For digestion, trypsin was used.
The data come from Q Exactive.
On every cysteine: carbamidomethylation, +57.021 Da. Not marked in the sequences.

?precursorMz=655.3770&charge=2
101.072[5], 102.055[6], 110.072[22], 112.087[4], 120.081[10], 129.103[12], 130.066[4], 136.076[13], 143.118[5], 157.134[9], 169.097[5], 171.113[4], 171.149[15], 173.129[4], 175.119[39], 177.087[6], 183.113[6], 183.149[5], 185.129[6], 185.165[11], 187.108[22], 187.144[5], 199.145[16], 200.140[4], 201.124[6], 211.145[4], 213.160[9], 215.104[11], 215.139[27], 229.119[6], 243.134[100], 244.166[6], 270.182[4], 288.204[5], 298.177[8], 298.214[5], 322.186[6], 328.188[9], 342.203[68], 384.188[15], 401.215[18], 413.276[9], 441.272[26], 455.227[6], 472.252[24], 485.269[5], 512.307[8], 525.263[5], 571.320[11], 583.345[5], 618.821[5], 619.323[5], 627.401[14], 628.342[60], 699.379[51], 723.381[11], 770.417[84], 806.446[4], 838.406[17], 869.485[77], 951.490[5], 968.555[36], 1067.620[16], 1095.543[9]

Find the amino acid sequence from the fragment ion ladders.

From precursor m/z 655.3770 and charge 2+, the neutral mass comes to 1308.739 Da.

y-ion ladder, read starting at the C-terminus, from H2O plus a proton (19.018):
y1 175.119: +156.101 = R
y3 401.215: +226.096 = a gap (could be E + P, in either order)
y4 472.252: +71.037 = A
y5 571.320: +99.068 = V
y6 628.342: +57.022 = G
y7 699.379: +71.037 = A
y8 770.417: +71.038 = A
y9 869.485: +99.068 = V
y10 968.555: +99.070 = V
y11 1067.620: +99.065 = V
MH+ exceeds the last y ion by 242.13, corresponding to a gap (could be E + L/I, or K + N, in either order)

From a start of one proton (1.007), the b ions read from the N-terminal end:
b2 243.134: +242.127 = a gap (could be E + L/I, or K + N, in either order)
b3 342.203: +99.069 = V
b4 441.272: +99.069 = V

Result: (242.127 Da)VVVAAGVA(226.096 Da)R, incomplete where a mass is shown.

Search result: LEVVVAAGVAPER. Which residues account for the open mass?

Gap 242.127 -> LE (242.127)
Gap 226.096 -> PE (226.095)
Whole peptide: calculated 1308.740 Da, measured 1308.739.

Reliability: confident
Labelled peaks: 243.134 (b2+) | 770.417 (y8+) | 869.485 (y9+) | 342.203 (b3+) | 628.342 (y6+) | 699.379 (y7+) | 175.119 (y1+) | 968.555 (y10+) | 215.139 (a2+) | 441.272 (b4+) | 472.252 (y4+) | 401.215 (y3+) | 1067.620 (y11+) | 199.145 (int. VV) | 171.149 (int. VV-CO) | 384.188 (y3-NH3+) | 571.320 (y5+) | 413.276 (a4+) | 328.188 (int. EVV) | 229.119 (int. EV) | 455.227 (y4-NH3+) | 102.055 (immonium E) | 201.124 (int. EV-CO) | 169.097 (int. AP) | 298.214 (int. VVV) | 143.118 (int. VA-CO) | 270.182 (int. VVA) | 171.113 (int. VA) | 112.087 (immonium R-NH3)